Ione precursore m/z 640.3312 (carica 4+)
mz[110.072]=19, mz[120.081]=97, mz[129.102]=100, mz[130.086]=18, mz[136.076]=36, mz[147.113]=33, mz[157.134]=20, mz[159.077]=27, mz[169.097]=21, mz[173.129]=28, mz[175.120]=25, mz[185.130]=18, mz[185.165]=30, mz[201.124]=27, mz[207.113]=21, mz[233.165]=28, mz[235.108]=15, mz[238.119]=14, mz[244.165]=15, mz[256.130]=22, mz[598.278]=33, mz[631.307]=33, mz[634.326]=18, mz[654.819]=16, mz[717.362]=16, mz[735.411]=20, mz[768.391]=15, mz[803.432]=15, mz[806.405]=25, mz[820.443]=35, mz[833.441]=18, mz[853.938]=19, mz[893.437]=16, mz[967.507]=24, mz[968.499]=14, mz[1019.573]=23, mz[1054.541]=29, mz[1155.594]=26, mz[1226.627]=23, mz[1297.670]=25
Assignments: y1-H2O 129.10; Imm-F 120.08; y7 820.44; y1 147.11; y9 1054.54; y10 1155.59; y12 1297.67; b8 806.41; y8 967.51; y11 1226.63; internal ASP 256.13; y16²⁺ 833.44; y1-NH3 130.09; b6 634.33; b7-H2O 717.36; b9 893.44; internal ASP-H2O 238.12
Match: DSGKVFTASPASIAATSFSEDTLKK
Chance of being right: 90%
Mods: none; Molecular formula: C112H180N28O40; Mass error: +1.8 ppm; Intensity explained: 51%; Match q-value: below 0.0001; From protein: Collagen alpha-1(XVII) chain (COL17A1, Q9UMD9); Position in protein: 366-390; Taxon: Homo sapiens; Stretches of unproven order: D1-F6, T7-A8, P10-I13, S19-K24

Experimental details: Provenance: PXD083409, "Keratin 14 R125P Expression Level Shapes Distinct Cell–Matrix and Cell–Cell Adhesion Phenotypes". organism=Homo sapiens. The sample: material: integrin adhesion complexes from keratinocytes; time: 72 h culture; extract: DTBP-crosslinked integrin adhesion complex isolation, in-gel trypsin digestion. Protease used: trypsin. The peptides were measured on Q Exactive HF.